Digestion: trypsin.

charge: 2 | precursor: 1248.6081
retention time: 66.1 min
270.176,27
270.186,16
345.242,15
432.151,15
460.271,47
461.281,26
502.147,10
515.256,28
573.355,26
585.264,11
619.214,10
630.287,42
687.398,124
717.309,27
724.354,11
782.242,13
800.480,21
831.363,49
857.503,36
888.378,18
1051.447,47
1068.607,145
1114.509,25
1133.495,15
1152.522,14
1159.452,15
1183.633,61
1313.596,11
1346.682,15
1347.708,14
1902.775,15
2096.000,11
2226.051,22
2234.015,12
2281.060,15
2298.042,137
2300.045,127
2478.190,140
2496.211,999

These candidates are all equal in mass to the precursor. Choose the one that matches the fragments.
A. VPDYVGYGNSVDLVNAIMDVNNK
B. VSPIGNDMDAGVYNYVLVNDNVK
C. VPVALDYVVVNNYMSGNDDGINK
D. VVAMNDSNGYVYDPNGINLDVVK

Select D (VVAMNDSNGYVYDPNGINLDVVK). Matches among the b and y ions: 1 for A, 0 for B, 1 for C and 17 for D.

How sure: 99%
Assigned peaks:
- 270.186: b3
- 345.242: y3
- 432.151: internal-AMND
- 460.271: y4
- 515.256: b5
- 573.355: y5
- 630.287: b6
- 687.398: y6
- 717.309: b7
- 800.480: y7
- 831.363: b8
- 857.503: y8
- 888.378: b9
- 1051.447: b10
- 1068.607: y10
- 1133.495: b11-17
- 1183.633: y11
- 1313.596: b12
- 1346.682: y12
- 2096.000: y19
- 2234.015: b21-17
- 2281.060: y21-17
- 2298.042: y21